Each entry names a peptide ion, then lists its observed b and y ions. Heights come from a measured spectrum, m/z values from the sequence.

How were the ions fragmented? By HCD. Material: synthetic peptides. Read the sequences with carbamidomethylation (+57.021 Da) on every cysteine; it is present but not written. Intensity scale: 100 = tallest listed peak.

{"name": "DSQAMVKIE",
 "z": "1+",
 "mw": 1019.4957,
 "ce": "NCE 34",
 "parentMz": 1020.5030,
 "Mz": [148.060,203.066,261.145,331.125,389.239,402.162,488.308,533.202,619.348,632.271,690.385,760.366,873.450,905.476],
 "intensity": [1,2,5,22,28,100,8,37,3,14,2,1,14,2],
 "assignment": ["y1","b2","y2","b3","y3","b4","y4","b5","y5","b6","y6","b7","b8","y8"]}

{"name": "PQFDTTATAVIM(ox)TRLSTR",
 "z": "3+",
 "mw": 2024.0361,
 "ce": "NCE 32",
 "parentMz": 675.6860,
 "Mz": [175.119,226.119,373.187,488.214,582.332,632.856,668.374,718.898,769.422,826.935,900.470,964.499,993.551],
 "intensity": [31,84,11,15,5,22,23,28,33,60,100,26,4],
 "assignment": ["y1","b2","b3","b4","y10^2","y11^2","y12^2","y13^2","y14^2","y15^2","y16^2","y17^2","y8"]}

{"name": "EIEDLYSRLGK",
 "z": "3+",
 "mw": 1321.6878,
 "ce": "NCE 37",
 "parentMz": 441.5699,
 "Mz": [147.113,204.134,243.134,280.679,317.218,362.211,418.753,473.319,476.267,540.788,560.352,723.415,836.499,951.526,1080.568],
 "intensity": [8,14,3,10,8,24,10,10,4,2,94,100,17,8,1],
 "assignment": ["y1","y2","b2","y5^2","y3","y6^2","y7^2","y4","y8^2","y9^2","y5","y6","y7","y8","y9"]}

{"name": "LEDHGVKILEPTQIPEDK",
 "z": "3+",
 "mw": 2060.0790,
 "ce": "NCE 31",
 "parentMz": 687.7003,
 "Mz": [147.113,243.134,262.140,358.161,391.182,446.748,464.243,488.235,495.220,503.290,552.241,567.811,601.319,651.310,729.378,779.405,830.425,892.489,927.478,1005.573,1056.521,1134.615],
 "intensity": [21,17,32,3,3,15,27,100,5,4,14,10,21,34,12,16,17,16,50,9,5,15],
 "assignment": ["y1","b2","y2","b3","y3","b8^2","y8^2","y4","b4","b9^2","b5","b10^2","y5","b6","y6","b7","y7","b8","y8","b9","y9","b10"]}

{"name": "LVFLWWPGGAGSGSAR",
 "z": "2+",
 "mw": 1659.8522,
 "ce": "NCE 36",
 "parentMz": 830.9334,
 "Mz": [175.119,213.160,246.156,360.228,408.702,473.312,477.242,534.263,605.300,659.392,662.322,719.343,816.396,1002.475,1188.554,1301.639,1448.707],
 "intensity": [9,25,1,25,4,2,1,5,2,4,4,10,100,36,16,5,3],
 "assignment": ["y1","b2","y2","b3","y10^2","b4","y5","y6","y7","b5","y8","y9","y10","y11","y12","y13","y14"]}

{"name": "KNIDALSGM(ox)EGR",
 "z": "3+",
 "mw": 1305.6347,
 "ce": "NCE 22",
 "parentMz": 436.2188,
 "Mz": [175.119,232.140,243.145,254.613,271.650,283.124,326.640,328.192,356.229,361.183,371.708,383.182,400.219,471.256,473.737,508.218,538.258,542.293,565.240,652.272,655.377,742.409,765.356,799.431,951.420],
 "intensity": [1,8,1,8,2,15,46,2,3,17,9,6,1,7,1,16,1,100,44,86,43,6,1,5,1],
 "assignment": ["y1","y2","b2","y4^2","b5^2","y5^2","y6^2","b6^2","b3","y3","b7^2","y7^2","b8^2","b4","b9^2","y4","b10^2","b5","y5","y6","b6","b7","y7","b8","y9"]}

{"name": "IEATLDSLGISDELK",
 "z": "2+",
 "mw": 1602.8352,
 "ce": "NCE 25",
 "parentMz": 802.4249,
 "Mz": [147.113,243.134,260.197,314.171,389.239,415.219,504.266,528.303,591.298,595.319,643.330,645.843,681.362,704.383,730.362,745.883,761.404,843.446,874.488,900.467,961.520,1013.551,1076.547,1100.583,1189.631,1215.610,1290.679,1344.653,1361.716,1457.737,1490.758],
 "intensity": [7,65,7,29,4,28,8,12,41,4,11,2,10,14,6,5,82,7,26,5,46,4,100,1,49,1,43,2,69,1,5],
 "assignment": ["y1","b2","y2","b3","y3","b4","y4","b5","y5","y11^2","b6","y12^2","y13^2","y6","b7","y14^2","y7","b8","y8","b9","y9","b10","y10","b11","y11","b12","y12","b13","y13","b14","y14"]}

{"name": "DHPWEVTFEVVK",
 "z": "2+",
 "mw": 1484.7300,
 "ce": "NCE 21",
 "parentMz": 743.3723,
 "Mz": [147.113,246.181,253.093,350.146,617.329,665.268,685.859,722.408,764.336,950.519,1136.599,1233.651,1240.563,1339.632],
 "intensity": [5,4,92,5,51,3,19,4,4,7,4,100,7,5],
 "assignment": ["y1","y2","b2","b3","y10^2","b5","y11^2","y6","b6","y8","y9","y10","b10","b11"]}

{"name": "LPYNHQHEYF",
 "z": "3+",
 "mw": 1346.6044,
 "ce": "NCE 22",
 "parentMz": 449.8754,
 "Mz": [166.086,211.144,329.150,430.688,445.717,458.192,487.709,510.238,569.241,591.770,595.251,617.767,625.309,723.310,753.368,860.369,974.411,1137.475],
 "intensity": [14,2,5,1,2,1,1,16,12,15,2,100,1,1,1,1,1,1],
 "assignment": ["y1","b2","y2","y6^2","b7^2","y3","y7^2","b8^2","y8^2","b9^2","y4","y9^2","b5","y5","b6","y6","y7","y8"]}